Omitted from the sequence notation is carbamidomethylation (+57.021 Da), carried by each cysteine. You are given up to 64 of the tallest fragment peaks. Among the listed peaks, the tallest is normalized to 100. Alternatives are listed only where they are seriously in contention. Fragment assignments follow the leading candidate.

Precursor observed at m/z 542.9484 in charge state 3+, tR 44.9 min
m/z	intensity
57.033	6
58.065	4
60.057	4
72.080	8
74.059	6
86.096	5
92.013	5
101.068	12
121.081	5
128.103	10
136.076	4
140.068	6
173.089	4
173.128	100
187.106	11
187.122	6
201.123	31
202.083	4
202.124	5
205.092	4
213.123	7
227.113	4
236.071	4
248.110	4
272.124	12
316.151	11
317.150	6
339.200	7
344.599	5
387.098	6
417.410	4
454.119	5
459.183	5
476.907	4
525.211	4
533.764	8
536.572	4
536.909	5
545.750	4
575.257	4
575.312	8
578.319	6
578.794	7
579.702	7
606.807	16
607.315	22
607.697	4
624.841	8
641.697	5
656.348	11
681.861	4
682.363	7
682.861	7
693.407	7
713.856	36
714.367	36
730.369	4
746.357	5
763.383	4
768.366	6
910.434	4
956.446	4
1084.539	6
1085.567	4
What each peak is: 746.357 -> y6, 1084.539 -> y9, 606.807 -> y11++, 656.348 -> y12++, 713.856 -> y13++, 763.383 -> y14++, 201.123 -> b2, 316.151 -> b3, 682.363 -> y6-CH4SO, 681.861 -> y13-CH4SO++, 74.059 -> a1, 173.128 -> a2, 272.124 -> DVG internal, 339.200 -> PQL internal, 72.080 -> immonium V, 86.096 -> immonium L/I, 202.124 -> b2 13C
Sequences that fit:
1. TVDVGAPQLSM[+15.9949]HSIR: 0.90
Mods: oxidation on M11; Elemental formula: C68H115N21O23S; Monoisotopic mass: 1625.8195 Da; Intensity explained: 47%; Backbone bonds with an ion: 6 of 14; Measured neutral mass: 1625.823 Da; Order not fixed by the main ion series: G5-A6, P7-L9, S10-R15

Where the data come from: The origin of the sample is Morus alba. The sample: material: suspension culture cells; extract: total protein, phenol extraction, tryptic digest. The peptides come from proteins digested with trypsin. The fragmentation method was CID, and the measurements were made on 6550 iFunnel Q-TOF LC/MS.